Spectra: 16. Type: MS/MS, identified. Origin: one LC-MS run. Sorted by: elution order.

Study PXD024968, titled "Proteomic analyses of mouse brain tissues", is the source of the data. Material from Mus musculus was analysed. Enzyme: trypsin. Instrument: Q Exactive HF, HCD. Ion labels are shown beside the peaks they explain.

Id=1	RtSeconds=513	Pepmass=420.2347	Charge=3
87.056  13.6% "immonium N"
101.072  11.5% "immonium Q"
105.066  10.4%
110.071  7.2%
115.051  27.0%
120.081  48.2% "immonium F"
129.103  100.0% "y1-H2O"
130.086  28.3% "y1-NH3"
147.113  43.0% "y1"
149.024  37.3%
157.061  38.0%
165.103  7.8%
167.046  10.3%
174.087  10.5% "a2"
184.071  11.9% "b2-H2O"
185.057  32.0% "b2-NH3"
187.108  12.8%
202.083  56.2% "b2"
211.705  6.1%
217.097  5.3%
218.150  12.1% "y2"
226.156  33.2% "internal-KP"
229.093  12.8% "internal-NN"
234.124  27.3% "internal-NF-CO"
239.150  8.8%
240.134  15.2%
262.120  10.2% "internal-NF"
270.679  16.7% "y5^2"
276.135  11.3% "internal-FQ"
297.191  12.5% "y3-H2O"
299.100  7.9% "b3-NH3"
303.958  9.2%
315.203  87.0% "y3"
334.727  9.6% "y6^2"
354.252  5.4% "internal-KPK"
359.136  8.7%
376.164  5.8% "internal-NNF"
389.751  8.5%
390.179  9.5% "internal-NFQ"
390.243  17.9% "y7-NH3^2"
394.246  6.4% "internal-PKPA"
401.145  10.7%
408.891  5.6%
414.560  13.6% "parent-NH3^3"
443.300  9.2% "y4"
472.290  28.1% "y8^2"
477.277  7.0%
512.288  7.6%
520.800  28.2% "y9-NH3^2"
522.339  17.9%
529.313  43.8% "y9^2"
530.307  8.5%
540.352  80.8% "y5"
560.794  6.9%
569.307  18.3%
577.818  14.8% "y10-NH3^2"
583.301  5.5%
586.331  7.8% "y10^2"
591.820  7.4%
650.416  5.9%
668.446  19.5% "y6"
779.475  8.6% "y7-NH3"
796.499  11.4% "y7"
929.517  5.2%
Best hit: SNNFQKPKPAK (confidence 0.99)

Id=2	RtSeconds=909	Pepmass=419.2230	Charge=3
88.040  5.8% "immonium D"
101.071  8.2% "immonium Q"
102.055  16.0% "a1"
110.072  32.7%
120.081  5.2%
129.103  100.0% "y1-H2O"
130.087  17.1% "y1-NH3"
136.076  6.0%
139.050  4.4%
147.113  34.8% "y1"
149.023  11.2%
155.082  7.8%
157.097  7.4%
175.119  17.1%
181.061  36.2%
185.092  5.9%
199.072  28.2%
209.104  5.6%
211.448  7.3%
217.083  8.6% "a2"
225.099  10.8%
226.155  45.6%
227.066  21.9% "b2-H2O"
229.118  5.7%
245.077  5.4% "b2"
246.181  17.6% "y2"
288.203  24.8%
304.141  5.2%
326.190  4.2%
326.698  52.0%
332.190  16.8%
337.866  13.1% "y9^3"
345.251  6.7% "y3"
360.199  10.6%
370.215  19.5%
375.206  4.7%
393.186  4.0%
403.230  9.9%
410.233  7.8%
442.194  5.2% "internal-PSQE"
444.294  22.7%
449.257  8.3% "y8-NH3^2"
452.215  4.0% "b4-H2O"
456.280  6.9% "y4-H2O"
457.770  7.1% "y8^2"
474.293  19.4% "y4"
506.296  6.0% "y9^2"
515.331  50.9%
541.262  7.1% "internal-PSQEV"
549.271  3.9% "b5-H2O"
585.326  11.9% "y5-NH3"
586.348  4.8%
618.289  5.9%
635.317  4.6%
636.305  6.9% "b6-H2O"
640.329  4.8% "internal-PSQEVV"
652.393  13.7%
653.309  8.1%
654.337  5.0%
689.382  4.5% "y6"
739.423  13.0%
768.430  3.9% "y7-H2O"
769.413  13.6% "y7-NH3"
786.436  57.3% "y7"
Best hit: EDPKPSQEVVK (confidence 0.99)

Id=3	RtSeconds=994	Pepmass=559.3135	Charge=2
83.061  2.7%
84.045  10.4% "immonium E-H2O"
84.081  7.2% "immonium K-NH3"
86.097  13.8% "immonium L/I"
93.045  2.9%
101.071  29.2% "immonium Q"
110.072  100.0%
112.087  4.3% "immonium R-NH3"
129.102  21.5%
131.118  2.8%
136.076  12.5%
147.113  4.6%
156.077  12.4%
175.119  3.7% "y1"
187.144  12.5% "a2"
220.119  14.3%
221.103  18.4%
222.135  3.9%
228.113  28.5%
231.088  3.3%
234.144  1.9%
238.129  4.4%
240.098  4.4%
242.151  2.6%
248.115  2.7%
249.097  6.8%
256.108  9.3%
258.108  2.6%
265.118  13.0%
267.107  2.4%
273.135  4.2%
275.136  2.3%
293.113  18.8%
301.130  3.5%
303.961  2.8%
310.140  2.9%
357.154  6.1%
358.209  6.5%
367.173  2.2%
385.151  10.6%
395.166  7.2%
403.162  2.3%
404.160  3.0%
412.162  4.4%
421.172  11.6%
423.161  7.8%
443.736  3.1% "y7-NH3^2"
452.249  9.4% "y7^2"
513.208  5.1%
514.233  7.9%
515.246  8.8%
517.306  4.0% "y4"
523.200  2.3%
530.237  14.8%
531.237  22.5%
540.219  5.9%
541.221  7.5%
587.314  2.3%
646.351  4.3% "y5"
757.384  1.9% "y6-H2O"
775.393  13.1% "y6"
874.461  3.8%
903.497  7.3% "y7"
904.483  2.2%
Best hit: TLKEETLQR (confidence 0.90)

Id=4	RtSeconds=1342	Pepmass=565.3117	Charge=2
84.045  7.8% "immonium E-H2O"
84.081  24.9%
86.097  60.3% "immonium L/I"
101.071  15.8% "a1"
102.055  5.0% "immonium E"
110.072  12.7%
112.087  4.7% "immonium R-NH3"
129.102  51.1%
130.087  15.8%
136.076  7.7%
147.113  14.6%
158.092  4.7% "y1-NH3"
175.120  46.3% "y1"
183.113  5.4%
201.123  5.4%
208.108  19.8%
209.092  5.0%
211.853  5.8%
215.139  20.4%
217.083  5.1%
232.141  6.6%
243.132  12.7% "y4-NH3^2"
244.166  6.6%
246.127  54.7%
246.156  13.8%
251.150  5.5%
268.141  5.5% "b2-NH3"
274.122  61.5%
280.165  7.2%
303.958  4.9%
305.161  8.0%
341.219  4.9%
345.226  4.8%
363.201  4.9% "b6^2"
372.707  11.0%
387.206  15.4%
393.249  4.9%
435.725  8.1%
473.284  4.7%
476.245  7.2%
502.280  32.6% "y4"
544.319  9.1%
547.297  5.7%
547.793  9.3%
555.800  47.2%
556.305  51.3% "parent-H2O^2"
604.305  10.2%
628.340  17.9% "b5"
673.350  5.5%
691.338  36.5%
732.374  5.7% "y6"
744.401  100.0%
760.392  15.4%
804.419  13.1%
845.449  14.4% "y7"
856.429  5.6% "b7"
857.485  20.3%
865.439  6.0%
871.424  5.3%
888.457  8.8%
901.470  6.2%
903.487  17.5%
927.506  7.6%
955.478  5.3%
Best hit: QRLTEPMVR (confidence 0.99)

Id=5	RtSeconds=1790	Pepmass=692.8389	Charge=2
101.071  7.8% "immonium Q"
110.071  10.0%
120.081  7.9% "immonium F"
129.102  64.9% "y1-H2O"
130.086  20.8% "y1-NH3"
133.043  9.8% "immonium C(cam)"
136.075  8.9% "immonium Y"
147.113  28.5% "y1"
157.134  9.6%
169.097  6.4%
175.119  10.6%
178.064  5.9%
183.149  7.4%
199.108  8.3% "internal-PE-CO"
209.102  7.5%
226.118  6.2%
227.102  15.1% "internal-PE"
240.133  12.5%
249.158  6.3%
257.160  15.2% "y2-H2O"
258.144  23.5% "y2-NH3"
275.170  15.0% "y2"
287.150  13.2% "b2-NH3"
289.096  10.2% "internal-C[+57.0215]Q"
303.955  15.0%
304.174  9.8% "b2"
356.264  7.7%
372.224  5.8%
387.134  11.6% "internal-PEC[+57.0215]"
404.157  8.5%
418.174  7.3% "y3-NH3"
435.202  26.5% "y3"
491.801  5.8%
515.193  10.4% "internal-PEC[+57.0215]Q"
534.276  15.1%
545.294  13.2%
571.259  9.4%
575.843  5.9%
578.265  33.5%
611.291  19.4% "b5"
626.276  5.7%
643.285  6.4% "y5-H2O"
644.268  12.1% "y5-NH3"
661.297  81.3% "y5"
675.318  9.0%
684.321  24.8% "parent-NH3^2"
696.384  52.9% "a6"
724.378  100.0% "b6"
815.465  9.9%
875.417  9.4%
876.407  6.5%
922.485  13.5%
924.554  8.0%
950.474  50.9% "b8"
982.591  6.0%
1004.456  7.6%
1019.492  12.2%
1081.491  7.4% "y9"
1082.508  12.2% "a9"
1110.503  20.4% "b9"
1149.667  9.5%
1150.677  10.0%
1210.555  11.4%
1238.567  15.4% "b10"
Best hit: FRGYSIPEC[+57.0215]QK (confidence 0.99)

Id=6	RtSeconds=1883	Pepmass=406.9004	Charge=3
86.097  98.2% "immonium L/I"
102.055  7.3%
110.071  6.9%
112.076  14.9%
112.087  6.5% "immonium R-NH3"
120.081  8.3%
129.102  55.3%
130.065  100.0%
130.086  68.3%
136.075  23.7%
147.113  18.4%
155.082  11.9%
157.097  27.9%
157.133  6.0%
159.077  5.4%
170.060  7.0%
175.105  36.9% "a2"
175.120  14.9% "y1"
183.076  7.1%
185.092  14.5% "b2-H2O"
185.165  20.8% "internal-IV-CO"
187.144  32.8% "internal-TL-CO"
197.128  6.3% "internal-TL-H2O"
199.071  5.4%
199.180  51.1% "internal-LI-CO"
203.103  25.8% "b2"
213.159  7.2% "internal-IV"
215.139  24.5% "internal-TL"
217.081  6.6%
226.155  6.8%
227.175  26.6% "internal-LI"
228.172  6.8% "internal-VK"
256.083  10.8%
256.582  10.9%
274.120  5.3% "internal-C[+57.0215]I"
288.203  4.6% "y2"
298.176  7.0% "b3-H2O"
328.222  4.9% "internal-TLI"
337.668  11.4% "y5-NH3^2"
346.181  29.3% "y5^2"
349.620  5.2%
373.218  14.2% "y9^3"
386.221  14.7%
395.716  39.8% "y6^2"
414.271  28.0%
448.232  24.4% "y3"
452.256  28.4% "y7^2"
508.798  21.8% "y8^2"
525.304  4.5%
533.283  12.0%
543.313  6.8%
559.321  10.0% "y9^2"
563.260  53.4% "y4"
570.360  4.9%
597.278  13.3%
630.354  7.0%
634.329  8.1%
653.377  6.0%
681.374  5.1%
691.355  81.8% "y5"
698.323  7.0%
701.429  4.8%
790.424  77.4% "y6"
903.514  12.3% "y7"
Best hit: TTLIVKDC[+57.0215]IR (confidence 0.99)

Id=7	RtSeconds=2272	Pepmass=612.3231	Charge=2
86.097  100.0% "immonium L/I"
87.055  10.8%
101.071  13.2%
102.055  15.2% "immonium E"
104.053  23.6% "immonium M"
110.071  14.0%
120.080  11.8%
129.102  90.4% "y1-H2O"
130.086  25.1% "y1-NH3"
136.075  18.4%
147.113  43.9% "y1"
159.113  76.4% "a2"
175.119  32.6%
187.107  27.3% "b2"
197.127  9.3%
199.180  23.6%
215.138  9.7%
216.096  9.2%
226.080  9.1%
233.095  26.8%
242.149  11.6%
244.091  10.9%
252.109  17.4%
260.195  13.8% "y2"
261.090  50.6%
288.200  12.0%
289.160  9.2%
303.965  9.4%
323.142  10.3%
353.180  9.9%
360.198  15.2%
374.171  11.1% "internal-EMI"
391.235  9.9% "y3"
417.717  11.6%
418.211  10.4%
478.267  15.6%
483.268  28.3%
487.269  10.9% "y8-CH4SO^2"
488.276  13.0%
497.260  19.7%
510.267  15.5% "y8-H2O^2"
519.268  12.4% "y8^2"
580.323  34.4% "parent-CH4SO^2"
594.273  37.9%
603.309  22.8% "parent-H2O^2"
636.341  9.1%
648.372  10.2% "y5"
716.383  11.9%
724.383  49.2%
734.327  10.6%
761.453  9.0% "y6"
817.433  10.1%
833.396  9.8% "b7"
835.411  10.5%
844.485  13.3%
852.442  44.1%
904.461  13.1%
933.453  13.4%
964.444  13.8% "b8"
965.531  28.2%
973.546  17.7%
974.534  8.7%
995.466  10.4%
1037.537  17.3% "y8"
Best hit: SVEM[+15.9949]LKEMIK (confidence 0.99)

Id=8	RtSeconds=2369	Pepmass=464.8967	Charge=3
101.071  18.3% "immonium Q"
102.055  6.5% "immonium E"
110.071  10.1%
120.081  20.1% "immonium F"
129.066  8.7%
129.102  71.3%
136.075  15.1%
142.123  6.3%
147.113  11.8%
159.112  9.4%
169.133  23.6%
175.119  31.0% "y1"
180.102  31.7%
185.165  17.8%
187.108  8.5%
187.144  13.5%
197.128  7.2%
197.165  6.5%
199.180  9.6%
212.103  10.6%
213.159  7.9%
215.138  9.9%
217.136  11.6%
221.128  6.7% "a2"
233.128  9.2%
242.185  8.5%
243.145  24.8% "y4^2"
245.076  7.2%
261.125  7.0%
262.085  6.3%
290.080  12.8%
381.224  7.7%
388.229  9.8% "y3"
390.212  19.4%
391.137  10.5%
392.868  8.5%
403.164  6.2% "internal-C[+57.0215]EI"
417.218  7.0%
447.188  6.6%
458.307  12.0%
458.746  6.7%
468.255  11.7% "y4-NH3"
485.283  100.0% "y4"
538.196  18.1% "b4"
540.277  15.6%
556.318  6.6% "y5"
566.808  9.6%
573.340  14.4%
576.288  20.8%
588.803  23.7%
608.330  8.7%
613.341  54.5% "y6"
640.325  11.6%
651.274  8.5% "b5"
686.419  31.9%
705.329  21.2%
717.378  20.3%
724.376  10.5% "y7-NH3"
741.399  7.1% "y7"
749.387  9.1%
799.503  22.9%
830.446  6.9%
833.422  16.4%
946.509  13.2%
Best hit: FTC[+57.0215]EIQGAPNVR as its M+1 isotope (confidence 0.90)
Probable second peptide in the scan: IM[+15.9949]SVIKEWGTGR (3+), giving 261.125 (b2), 390.212 (y4), 576.288 (y5), 705.329 (y6), 833.422 (y7), 946.509 (y8)

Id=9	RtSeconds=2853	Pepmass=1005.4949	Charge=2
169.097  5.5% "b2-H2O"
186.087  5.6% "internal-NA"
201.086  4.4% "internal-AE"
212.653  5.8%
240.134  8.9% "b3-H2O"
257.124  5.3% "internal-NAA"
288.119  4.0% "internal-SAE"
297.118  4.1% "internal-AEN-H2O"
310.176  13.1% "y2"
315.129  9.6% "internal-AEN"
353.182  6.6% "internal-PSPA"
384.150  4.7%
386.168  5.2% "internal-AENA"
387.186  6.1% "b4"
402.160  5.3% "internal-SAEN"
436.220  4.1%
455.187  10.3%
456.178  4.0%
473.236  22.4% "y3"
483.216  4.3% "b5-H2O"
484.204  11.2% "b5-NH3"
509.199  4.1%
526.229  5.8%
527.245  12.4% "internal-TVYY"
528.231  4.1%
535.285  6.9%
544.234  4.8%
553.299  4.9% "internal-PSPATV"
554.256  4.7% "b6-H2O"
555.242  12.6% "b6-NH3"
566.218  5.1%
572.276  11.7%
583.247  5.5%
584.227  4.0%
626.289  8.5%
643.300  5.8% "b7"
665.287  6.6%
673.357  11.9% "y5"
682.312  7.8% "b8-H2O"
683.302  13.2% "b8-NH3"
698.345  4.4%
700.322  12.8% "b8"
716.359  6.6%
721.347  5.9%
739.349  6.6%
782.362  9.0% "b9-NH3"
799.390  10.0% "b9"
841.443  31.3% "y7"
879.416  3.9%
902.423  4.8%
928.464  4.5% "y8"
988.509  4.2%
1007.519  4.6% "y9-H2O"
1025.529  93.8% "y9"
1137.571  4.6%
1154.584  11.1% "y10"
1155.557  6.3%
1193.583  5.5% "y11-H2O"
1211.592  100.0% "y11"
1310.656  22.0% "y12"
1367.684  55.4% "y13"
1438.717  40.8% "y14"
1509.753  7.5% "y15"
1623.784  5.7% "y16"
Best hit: VSAENAAGVGEPSPATVYYK (confidence 0.99)

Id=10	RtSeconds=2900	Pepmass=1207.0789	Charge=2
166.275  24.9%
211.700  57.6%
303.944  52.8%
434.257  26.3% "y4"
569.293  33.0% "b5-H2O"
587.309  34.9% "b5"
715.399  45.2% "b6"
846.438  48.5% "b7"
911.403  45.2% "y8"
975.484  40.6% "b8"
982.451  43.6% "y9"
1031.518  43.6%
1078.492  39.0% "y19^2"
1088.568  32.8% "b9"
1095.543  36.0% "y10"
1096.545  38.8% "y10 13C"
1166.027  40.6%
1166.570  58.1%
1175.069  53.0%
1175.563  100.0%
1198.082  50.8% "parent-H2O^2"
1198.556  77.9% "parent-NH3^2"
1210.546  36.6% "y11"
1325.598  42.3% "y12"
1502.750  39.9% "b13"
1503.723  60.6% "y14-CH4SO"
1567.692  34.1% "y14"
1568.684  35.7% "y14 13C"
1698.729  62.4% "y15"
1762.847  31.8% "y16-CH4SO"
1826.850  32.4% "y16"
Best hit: EKSELKMEIDDLASNM[+15.9949]ETVSK (confidence 0.99)

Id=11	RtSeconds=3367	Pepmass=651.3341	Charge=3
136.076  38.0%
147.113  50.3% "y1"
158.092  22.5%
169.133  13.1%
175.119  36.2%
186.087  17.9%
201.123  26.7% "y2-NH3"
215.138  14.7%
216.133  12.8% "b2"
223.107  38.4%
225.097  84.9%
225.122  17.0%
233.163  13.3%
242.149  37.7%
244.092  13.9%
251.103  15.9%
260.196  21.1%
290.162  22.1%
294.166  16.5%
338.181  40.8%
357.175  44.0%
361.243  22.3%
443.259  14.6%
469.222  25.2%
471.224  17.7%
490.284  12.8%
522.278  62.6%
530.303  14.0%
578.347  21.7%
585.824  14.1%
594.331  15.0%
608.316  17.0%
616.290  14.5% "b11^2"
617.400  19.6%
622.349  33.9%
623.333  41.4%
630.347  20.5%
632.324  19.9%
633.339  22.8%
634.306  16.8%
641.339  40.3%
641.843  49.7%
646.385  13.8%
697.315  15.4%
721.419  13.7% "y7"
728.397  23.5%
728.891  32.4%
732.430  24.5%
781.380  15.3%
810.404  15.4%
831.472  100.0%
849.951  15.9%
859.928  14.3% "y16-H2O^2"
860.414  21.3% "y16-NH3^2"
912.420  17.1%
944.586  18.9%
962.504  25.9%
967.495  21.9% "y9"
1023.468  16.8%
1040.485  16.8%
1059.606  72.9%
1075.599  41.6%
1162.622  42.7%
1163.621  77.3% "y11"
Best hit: SKTSFHTPVDMFSVVAAK (confidence 0.90)

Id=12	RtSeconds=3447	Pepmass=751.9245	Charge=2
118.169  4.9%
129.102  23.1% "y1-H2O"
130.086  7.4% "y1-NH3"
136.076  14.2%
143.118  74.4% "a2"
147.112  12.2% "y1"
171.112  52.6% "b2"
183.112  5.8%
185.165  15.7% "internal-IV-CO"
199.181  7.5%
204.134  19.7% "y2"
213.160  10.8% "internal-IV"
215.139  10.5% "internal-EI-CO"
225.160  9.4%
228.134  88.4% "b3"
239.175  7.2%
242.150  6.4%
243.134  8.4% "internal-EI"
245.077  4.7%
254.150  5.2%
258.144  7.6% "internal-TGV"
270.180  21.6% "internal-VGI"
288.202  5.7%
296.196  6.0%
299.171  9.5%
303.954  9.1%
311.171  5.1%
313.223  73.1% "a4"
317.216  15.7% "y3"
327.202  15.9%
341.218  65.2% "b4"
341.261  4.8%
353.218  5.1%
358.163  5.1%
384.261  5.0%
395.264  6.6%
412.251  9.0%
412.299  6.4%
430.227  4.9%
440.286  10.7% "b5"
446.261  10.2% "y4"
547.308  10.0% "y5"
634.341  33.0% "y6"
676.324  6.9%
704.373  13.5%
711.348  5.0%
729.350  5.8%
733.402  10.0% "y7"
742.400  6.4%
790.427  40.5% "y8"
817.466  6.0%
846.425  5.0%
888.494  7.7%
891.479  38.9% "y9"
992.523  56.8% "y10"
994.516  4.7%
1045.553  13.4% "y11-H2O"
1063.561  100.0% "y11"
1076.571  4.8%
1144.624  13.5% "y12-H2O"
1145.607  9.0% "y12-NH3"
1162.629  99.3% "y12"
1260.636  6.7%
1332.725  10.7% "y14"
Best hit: AVGIVATTGVSTEIGK (confidence 0.99)

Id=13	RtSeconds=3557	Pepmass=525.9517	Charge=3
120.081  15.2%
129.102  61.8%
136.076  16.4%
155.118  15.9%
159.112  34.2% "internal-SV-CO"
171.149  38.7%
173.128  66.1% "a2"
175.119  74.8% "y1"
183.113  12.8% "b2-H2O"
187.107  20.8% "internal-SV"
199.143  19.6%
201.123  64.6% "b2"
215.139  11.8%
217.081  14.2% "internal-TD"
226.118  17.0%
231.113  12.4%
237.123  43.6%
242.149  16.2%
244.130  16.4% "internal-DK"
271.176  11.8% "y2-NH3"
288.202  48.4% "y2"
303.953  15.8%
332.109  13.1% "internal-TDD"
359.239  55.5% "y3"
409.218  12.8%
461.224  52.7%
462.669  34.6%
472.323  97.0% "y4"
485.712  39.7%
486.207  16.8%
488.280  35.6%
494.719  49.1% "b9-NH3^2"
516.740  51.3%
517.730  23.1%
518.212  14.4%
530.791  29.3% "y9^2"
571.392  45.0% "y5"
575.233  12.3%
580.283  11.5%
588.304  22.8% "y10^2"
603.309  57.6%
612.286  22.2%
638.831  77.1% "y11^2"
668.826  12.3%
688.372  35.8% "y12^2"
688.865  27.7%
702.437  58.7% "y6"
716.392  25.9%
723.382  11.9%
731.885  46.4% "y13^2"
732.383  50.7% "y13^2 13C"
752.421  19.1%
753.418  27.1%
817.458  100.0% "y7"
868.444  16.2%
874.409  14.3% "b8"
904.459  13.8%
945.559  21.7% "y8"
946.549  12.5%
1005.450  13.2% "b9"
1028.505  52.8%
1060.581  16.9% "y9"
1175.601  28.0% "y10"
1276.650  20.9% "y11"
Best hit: LSVTDDKDMVLALR (confidence 0.99)

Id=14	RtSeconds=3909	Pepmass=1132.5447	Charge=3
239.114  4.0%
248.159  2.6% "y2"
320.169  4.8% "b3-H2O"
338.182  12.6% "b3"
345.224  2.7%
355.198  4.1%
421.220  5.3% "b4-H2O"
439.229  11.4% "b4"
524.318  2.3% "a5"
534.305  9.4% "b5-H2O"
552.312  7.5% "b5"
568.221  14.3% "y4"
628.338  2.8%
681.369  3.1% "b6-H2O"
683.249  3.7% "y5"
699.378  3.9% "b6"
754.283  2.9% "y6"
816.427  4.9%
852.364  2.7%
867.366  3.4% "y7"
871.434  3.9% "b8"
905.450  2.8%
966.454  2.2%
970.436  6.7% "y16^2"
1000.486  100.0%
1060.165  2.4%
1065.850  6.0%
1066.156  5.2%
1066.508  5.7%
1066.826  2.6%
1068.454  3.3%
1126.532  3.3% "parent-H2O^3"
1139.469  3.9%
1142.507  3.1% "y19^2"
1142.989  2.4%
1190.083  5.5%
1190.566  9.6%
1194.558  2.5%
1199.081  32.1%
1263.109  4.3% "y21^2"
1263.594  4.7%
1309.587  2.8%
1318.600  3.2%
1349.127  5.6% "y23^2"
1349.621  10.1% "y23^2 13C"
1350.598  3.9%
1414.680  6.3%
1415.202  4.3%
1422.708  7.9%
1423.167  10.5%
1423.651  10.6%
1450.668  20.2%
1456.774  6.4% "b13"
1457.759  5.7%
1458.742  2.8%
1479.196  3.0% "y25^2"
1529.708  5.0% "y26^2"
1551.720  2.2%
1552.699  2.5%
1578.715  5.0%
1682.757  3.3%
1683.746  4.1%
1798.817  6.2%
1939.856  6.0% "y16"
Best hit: SLHTLFGDKLC[+57.0215]AIPNLRENYGELADC[+57.0215]C[+57.0215]TK (confidence 0.90)

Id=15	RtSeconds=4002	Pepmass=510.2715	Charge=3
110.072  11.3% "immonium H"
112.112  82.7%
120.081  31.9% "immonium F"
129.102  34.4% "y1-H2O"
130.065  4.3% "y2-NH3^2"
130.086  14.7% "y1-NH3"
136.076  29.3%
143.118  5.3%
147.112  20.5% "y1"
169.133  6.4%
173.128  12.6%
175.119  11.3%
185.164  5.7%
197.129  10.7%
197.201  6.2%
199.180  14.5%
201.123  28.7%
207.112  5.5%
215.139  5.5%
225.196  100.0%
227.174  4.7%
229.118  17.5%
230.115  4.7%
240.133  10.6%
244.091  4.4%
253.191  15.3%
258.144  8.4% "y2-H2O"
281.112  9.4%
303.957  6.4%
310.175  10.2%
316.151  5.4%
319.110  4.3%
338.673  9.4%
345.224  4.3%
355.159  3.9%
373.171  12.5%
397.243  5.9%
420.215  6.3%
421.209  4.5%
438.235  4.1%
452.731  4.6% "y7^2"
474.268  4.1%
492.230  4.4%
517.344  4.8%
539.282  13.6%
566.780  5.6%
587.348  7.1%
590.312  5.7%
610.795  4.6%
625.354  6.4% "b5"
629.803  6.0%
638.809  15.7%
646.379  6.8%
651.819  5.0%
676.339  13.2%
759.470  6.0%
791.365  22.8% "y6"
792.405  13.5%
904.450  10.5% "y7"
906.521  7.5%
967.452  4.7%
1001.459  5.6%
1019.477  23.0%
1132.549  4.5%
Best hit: FLHNLIEEEKEK (confidence 0.90)

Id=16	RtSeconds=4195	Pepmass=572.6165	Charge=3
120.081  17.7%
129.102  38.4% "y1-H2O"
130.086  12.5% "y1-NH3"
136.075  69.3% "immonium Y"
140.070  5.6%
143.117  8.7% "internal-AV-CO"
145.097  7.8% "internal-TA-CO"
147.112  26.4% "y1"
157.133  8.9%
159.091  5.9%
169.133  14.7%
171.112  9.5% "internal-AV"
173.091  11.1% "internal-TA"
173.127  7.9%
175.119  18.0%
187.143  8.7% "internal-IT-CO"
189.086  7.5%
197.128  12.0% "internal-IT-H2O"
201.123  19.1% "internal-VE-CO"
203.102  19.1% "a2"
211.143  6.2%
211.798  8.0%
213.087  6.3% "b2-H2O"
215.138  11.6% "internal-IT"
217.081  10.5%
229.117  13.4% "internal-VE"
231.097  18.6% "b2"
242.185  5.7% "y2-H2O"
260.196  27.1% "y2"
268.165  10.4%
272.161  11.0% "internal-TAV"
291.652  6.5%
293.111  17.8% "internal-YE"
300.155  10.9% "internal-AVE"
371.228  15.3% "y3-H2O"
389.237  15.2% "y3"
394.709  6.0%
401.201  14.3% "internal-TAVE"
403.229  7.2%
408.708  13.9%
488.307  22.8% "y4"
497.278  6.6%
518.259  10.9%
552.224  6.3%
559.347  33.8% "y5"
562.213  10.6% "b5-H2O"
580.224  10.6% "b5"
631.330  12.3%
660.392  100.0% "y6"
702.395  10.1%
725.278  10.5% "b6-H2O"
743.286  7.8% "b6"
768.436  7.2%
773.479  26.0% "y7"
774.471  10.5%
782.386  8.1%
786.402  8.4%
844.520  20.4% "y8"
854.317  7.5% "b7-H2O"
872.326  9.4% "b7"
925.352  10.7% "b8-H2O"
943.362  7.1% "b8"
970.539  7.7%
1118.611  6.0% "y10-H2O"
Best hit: TEEGYYEAITAVELK (confidence 0.99)